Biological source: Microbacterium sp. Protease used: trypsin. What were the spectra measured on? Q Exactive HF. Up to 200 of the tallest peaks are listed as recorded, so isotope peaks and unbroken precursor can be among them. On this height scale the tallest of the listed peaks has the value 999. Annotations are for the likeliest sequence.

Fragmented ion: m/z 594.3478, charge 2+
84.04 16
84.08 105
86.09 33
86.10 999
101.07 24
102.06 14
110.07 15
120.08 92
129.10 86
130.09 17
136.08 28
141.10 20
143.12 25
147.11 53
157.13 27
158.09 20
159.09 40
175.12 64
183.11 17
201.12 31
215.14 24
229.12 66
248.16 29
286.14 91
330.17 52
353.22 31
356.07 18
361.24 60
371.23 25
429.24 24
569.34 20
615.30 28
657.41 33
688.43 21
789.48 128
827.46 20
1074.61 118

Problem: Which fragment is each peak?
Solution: 84.08 -> Imm-K-NH3; 86.10 -> Imm-L/I; 129.10 -> y1-H2O; 130.09 -> y1-NH3; 147.11 -> y1; 201.12 -> a2; 215.14 -> internal IT; 229.12 -> b2; 248.16 -> y2; 286.14 -> b3; 330.17 -> internal ITD; 361.24 -> y3; 429.24 -> internal TDLV; 615.30 -> b6; 688.43 -> y6; 789.48 -> y7; 827.46 -> b8; 1074.61 -> y10

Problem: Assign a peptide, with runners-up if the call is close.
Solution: IN(deam)GITDLVLTK 99%

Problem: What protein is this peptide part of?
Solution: Adenylosuccinate synthetase (purA, A0A4Y3QMJ3, Microbacterium testaceum), residues 331 to 341; it is shared, with other genes numbering 2.

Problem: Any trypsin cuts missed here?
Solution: The peptide contains none.

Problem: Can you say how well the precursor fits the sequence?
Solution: Theoretical m/z 594.3477; mass error +0.1 ppm.

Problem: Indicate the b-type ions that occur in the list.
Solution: b2, b3, b6 and b8.